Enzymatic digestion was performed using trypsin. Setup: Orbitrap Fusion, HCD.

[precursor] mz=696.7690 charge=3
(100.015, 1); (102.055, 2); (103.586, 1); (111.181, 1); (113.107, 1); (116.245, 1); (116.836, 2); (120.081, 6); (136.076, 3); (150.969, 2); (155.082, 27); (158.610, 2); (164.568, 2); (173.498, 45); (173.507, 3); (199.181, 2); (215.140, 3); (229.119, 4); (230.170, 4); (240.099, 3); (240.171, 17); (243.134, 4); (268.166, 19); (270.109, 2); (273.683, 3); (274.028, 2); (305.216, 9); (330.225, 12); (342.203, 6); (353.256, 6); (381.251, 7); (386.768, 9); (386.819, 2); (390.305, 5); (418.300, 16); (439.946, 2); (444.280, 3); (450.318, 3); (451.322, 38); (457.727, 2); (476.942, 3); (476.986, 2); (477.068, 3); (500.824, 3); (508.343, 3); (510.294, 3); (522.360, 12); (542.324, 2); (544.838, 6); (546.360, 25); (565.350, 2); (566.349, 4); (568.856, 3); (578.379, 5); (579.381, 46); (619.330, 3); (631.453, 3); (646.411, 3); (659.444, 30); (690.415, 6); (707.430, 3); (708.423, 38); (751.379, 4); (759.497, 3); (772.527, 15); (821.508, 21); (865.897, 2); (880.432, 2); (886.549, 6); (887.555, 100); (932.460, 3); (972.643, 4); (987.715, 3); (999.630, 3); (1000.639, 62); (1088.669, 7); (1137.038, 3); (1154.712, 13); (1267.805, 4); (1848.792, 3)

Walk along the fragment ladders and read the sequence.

Precursor m/z 696.7690 at 3+ works out to 2087.285 Da neutral mass.

y series, C-terminal end first, starting from the mass of water plus a proton (19.018):
y1 451.322: +432.304 = K(+304.21)
y2 522.360: +71.038 = A
y3 579.381: +57.021 = G
y4 708.423: +129.042 = E
y5 821.508: +113.085 = L/I
y 1088.669: +267.161 = residues left unassigned
Going from the last y ion to the whole peptide (MH+): 999.62 = residues left unassigned

b ions in order from the N-terminus, measured from a proton (1.007):
b1 418.300: +417.293 = L/I with the terminal +304.21
b2 546.360: +128.060 = Q
b3 659.444: +113.084 = L/I
b4 772.527: +113.083 = L/I
b5 887.555: +115.028 = D
b6 1000.639: +113.084 = L/I
b8 1154.712: +154.073 = a gap that could be G + P
b9 1267.805: +113.093 = L/I

From these steps alone: [TMTpro]-LQLLDL[154.073]LLEGAK[TMTpro]. Mass does not tell L from I, so L stands for either.

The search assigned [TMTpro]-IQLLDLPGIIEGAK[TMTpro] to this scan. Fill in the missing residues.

154.073: PG, 154.074 by calculation
Total: 2087.285 Da calculated, 2087.285 Da from the precursor.

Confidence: 99%
Marked peaks:
102.055  imm. E
155.082  int. PG
215.140  int. IE-28
229.119  int. LD
243.134  int. IE
268.166  int. LPG
305.216  whole tag
342.203  int. LLD
381.251  int. LPGI
390.305  a1
418.300  b1
451.322  y1
510.294  int. PGIIE
522.360  y2
544.838  y8^2
546.360  b2
579.381  y3
631.453  a3
659.444  b3
690.415  y4-18
708.423  y4
772.527  b4
821.508  y5
887.555  b5
972.643  a6
1000.639  b6
1088.669  y8
1154.712  b8
1267.805  b9